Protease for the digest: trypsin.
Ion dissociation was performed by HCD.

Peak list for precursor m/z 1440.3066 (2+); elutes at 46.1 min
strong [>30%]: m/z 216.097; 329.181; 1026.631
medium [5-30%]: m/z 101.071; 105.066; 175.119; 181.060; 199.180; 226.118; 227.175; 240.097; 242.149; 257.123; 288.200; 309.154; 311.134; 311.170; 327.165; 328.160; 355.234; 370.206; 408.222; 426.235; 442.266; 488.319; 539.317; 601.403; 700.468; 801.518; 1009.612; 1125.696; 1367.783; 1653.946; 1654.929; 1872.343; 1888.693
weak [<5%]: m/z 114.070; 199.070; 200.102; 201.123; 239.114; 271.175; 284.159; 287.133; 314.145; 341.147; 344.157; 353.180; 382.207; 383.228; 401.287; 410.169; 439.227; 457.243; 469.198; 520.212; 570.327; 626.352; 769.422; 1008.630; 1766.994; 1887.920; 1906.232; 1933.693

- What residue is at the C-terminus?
  R = arginine.

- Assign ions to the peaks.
  175.119 -> y1 +R | 288.200 -> y2 +L | 401.287 -> y3 +L | 488.319 -> y4 +S | 601.403 -> y5 +L | 700.468 -> y6 +V | 801.518 -> y7 +T | 1026.631 -> y9 +PQ | 1125.696 -> y10 +V | 1367.783 -> y12 +NQ | 1653.946 -> y15 +SQA | 1766.994 -> y16 +L | 216.097 -> b2 +SQ | 329.181 -> b3 +I | 442.266 -> b4 +L | 570.327 -> b5 +Q | 769.422 -> b7 +QA | 271.175 -> y2-NH3 | 1008.630 -> y9-H2O | 1009.612 -> y9-NH3 | 199.070 -> b2-NH3 | 311.170 -> b3-H2O | 199.180 -> int IL-CO | 200.102 -> int QA | 201.123 -> int LS | 226.118 -> int PQ | 227.175 -> int IL | 242.149 -> int QI | 257.123 -> int QQ | 287.133 -> int SQA | 309.154 -> int PQT-H2O | 314.145 -> int QAN | 327.165 -> int PQT | 328.160 -> int QQA | 355.234 -> int QIL | 370.206 -> int LQQ | 426.235 -> int VPQT | 439.227 -> int NQVP | 539.317 -> int PQTVL | 626.352 -> int PQTVLS | 101.071 -> imm. Q

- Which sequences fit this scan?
  SQILQQAGTSVLSQANQVPQTVLSLLR
Assignment confidence: confident

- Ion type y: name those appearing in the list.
  y1, y2, y3, y4, y5, y6, y7, y9, y10, y12, y15 and y16.

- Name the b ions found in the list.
  b2, b3, b4, b5 and b7.

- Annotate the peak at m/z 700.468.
  The peak at m/z 700.468 is the ion y6, which here means the last 6 residues (VLSLLR), charge 1+.